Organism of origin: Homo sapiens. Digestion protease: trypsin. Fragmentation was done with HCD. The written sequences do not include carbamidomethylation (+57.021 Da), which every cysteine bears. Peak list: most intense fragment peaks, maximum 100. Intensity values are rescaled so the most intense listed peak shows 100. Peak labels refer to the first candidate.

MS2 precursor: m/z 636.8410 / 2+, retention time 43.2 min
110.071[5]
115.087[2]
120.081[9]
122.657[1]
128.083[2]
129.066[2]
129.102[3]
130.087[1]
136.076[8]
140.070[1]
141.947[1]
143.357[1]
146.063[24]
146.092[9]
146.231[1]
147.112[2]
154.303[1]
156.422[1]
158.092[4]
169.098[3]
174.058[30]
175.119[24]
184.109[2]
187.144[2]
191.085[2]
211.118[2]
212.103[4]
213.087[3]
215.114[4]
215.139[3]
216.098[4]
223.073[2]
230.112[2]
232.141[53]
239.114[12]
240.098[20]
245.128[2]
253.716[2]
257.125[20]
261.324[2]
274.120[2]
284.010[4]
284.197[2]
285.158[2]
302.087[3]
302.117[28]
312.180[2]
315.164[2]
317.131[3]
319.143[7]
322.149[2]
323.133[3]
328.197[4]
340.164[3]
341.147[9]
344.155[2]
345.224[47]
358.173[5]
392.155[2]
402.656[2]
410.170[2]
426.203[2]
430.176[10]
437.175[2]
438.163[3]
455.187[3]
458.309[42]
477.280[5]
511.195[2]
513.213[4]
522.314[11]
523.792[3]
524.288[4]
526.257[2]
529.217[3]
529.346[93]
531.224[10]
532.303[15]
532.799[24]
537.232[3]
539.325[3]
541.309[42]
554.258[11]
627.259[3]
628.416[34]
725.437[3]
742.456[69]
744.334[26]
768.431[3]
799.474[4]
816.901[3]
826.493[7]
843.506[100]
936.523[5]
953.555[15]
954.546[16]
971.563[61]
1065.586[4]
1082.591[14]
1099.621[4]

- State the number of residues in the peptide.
  The peptide is 11 residues long.

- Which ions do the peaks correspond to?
  146.063  a1
158.092  y1-NH3
174.058  b1
175.119  y1
212.103  QT-H2O internal
215.114  y2-NH3
216.098  TN internal
230.112  QT internal
232.141  y2
257.125  QQ internal
274.120  a2
284.197  VAL internal
285.158  NVA internal
302.117  b2
315.164  TNV internal
328.197  y3-NH3
340.164  QQT-H2O internal
344.155  QTN internal
345.224  y3
358.173  QQT internal
430.176  b3
458.309  y4
477.280  y9-H2O^2+
513.213  b4-H2O
529.346  y5
531.224  b4
541.309  y10-H2O^2+
627.259  b5-H2O
628.416  y6
725.437  y7-NH3
742.456  y7
744.334  b6
843.506  y8
953.555  y9-H2O
954.546  y9-NH3
971.563  y9
1082.591  y10-NH3
1099.621  y10

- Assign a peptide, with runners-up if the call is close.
  1. (ac)-MQQTNVALLGR (prob. 0.99)

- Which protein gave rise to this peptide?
  Stabilizer of axonemal microtubules 4 (SAXO4, Q7Z5V6), residues 300 to 310.

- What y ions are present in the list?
  y1, y2, y3, y4, y5, y6, y7, y8, y9 and y10.

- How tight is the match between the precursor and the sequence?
  The error is +1.4 ppm relative to the theoretical m/z of 636.8401.